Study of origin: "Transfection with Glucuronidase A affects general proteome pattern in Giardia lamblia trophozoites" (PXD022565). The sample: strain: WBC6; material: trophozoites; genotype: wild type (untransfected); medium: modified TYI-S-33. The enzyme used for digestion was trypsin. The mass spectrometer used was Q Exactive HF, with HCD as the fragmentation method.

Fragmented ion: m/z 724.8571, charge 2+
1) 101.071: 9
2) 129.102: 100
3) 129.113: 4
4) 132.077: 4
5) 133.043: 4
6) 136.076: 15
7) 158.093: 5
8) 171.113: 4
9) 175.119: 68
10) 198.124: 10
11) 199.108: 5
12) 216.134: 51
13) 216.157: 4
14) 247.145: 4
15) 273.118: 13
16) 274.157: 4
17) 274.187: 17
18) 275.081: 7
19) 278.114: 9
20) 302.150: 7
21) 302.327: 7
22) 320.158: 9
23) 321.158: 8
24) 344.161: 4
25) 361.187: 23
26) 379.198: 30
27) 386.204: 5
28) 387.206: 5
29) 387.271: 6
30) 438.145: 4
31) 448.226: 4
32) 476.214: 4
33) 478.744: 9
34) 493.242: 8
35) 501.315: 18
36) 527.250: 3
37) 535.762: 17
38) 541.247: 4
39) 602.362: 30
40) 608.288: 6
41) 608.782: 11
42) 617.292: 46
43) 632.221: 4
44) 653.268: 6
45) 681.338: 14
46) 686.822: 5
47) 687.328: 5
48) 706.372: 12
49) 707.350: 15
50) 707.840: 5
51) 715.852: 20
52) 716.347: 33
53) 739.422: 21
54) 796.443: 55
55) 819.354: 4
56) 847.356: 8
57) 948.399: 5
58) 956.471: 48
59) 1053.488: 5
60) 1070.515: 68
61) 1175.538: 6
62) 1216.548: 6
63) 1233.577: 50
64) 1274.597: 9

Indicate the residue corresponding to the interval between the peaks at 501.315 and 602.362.
The separation is 101.047, consistent with threonine (T) at residue mass 101.048.

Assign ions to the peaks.
175.119,y1
1070.515,y9
796.443,y7
216.134,b2
1233.577,y10
956.471,y8
617.292,y10 2+
716.347,prec-NH3 2+
602.362,y5
379.198,b3
361.187,b3-H2O
739.422,y6
715.852,prec-H2O 2+
501.315,y4
274.187,y2
535.762,y9 2+
136.076,Y immonium
681.338,y11 2+
608.782,y10-NH3 2+
198.124,b2-H2O
1274.597,b11
278.114,internal-YN
478.744,y8 2+
493.242,b4
847.356,b7
275.081,internal-NC[+57.0215]
1175.538,b10
608.288,y10-H2O 2+
653.268,b5
387.271,y3
1216.548,y10-NH3
1053.488,y9-NH3
948.399,b8
158.093,y1-NH3
199.108,b2-NH3
133.043,C(cam) immonium
129.113,R immonium
476.214,b4-NH3
438.145,internal-YNC[+57.0215]
819.354,a7
527.250,y9-NH3 2+

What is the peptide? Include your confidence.
SKYNC[+57.0215]GHTNIVR, confident

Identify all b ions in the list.
b2, b3, b4, b5, b7, b8, b10 and b11.

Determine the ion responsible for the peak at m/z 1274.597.
The signal at m/z 1274.597 corresponds to b11, namely the first 11 residues (SKYNCGHTNIV), charge 1+.